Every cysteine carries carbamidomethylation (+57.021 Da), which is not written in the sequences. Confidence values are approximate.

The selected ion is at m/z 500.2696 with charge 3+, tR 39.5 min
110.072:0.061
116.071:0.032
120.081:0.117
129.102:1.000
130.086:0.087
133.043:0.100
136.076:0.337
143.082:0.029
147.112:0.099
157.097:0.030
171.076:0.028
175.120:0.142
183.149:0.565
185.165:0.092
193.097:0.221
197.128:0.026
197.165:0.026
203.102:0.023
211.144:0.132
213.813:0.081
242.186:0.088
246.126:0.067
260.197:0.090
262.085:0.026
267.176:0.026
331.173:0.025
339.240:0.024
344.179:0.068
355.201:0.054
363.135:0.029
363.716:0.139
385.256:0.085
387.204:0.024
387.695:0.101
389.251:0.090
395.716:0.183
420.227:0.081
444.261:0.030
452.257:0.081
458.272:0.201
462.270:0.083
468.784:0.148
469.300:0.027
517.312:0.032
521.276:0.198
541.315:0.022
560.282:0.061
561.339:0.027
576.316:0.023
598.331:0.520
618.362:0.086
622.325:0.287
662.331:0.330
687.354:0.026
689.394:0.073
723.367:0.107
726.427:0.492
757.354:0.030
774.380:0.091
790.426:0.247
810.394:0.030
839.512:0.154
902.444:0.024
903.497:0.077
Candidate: GYKLVGASTTTCLK
How sure: 0.99
PTMs: only the fixed ones
Elemental formula: C65H111N17O21S
Error: +0.6 ppm
Intensity explained: 39%
Cleavages seen: 10 of 13
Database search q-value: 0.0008
Protein's organism: Dreissena polymorpha
Ion assignments:
110.072:0.061 none
116.071:0.032 none
120.081:0.117 none
129.102:1.000 y1-H2O
130.086:0.087 y1-NH3
133.043:0.100 imm(C(cam))
136.076:0.337 imm(Y)
143.082:0.029 none
147.112:0.099 y1
157.097:0.030 none
171.076:0.028 none
175.120:0.142 none
183.149:0.565 none
185.165:0.092 none
193.097:0.221 a2
197.128:0.026 none
197.165:0.026 none
203.102:0.023 none
211.144:0.132 none
213.813:0.081 none
242.186:0.088 y2-H2O
246.126:0.067 none
260.197:0.090 y2
262.085:0.026 none
267.176:0.026 none
331.173:0.025 b3-H2O
339.240:0.024 none
344.179:0.068 none
355.201:0.054 none
363.135:0.029 TTC internal
363.716:0.139 none
385.256:0.085 none
387.204:0.024 none
387.695:0.101 none
389.251:0.090 none
395.716:0.183 none
420.227:0.081 y3
444.261:0.030 b4-H2O
452.257:0.081 none
458.272:0.201 none
462.270:0.083 b4
468.784:0.148 none
469.300:0.027 none
517.312:0.032 none
521.276:0.198 y4
541.315:0.022 none
560.282:0.061 none
561.339:0.027 b5
576.316:0.023 none
598.331:0.520 none
618.362:0.086 b6
622.325:0.287 y5
662.331:0.330 none
687.354:0.026 none
689.394:0.073 b7
723.367:0.107 y6
726.427:0.492 none
757.354:0.030 none
774.380:0.091 none
790.426:0.247 none
810.394:0.030 y7
839.512:0.154 none
902.444:0.024 none
903.497:0.077 none

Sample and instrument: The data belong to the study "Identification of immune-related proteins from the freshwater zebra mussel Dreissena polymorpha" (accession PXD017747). Species sampled: Dreissena polymorpha. Digestion: trypsin. Acquisition was done on Q Exactive HF.